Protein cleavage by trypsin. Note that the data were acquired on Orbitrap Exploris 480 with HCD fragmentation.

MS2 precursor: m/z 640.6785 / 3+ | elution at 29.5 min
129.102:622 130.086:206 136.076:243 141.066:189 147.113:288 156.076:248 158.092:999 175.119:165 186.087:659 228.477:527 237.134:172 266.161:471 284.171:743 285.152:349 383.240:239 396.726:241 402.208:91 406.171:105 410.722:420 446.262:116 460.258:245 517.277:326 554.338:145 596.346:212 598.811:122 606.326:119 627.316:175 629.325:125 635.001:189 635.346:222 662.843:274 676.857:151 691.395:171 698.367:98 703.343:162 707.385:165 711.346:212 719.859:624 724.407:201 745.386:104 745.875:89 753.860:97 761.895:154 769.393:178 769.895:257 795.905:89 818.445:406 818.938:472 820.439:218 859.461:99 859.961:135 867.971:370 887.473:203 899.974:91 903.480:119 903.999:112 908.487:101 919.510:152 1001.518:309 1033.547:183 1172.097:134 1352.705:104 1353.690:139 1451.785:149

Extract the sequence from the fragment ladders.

From precursor m/z 640.6785 and charge 3+, the neutral mass comes to 1919.014 Da.

The y-ion series, read from the C-terminus, with a start of 19.018 (water plus a proton):
y1 147.113: +128.095 = K
y2 284.171: +137.058 = H
y3 383.240: +99.069 = V
y5 596.346: +213.106 = a gap that may be G + R, or N + V (this step gives no order)
y6 724.407: +128.061 = Q
y7 887.473: +163.066 = Y
y8 1001.518: +114.045 = N
Delta mass, final y ion to intact peptide (MH+): 918.50 = unidentified residues

Starting from a proton (1.007), the b series reads from the N-terminus:
b2 186.087: +185.080 = a gap that may be A + N, or G + Q (this step gives no order)
b3 285.152: +99.065 = V
b5 554.338: +269.186 = a gap that may be L/I + R (this step gives no order)
b6 691.395: +137.057 = H
b7 820.439: +129.044 = E
b8 919.510: +99.071 = V
b9 1033.547: +114.037 = N

From these steps alone: <185.080>V<269.186>HEVNYQ<213.106>VHK.

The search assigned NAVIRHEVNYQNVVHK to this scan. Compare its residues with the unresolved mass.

The gap of 185.080 is NA, calculated 185.080.
The gap of 269.186 is IR, calculated 269.185.
The gap of 213.106 is NV, calculated 213.111.
Calculated mass 1919.013 Da; observed 1919.014 Da.

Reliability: 99%
Marked peaks:
- y1-H2O, 129.102
- y1-NH3, 130.086
- imm(Y), 136.076
- y1, 147.113
- a2, 158.092
- b2, 186.087
- internal VH, 237.134
- y2-H2O, 266.161
- y2, 284.171
- b3, 285.152
- y3, 383.240
- b7-NH3^2, 402.208
- internal NYQ, 406.171
- b7^2, 410.722
- b8^2, 460.258
- b9^2, 517.277
- b5, 554.338
- y5, 596.346
- b10^2, 598.811
- parent-NH3^3, 635.001
- b11^2, 662.843
- b6, 691.395
- y6-NH3, 707.385
- b12-NH3^2, 711.346
- b12^2, 719.859
- y6, 724.407
- y12^2, 761.895
- b13^2, 769.393
- b13^2 isotope, 769.895
- y13^2, 818.445
- b14^2, 818.938
- b7, 820.439
- y14-NH3^2, 859.461
- y14-NH3^2 isotope, 859.961
- y14^2, 867.971
- y7, 887.473
- y15^2, 903.480
- b8, 919.510
- y8, 1001.518
- b9, 1033.547